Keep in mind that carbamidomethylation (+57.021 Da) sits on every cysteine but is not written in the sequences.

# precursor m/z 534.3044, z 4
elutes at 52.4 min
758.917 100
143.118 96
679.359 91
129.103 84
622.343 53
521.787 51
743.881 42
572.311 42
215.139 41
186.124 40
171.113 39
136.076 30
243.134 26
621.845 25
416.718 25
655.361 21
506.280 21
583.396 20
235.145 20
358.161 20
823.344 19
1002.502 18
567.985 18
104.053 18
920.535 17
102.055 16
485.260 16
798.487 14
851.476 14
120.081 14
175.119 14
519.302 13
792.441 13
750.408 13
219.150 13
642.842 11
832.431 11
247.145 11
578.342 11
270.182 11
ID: GIVYGKPTNQGVTQLKFQR, probability 90%
Modified residues: none; Monoisotopic mass: 2133.1695 Da; Precursor error: +8.9 ppm; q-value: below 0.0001
Peak assignments: 175.119 y1, 578.342 y4, 920.535 y7, 758.917 y13(2+), 506.280 y13(3+), 851.476 y15(2+), 567.985 y15(3+), 622.343 y16(3+), 655.361 y17(3+), 171.113 b2, 270.182 b3, 750.408 y13-NH3(2+), 143.118 a2, 186.124 int GK, 120.081 imm(F), 136.076 imm(Y)

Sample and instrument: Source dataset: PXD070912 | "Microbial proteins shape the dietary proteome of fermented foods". Sample details: material: tempeh; extract: SDS lysate, S-Trap tryptic peptides. Peptides were generated by digestion with trypsin. The instrument was Orbitrap Exploris 480, and the fragmentation method was HCD.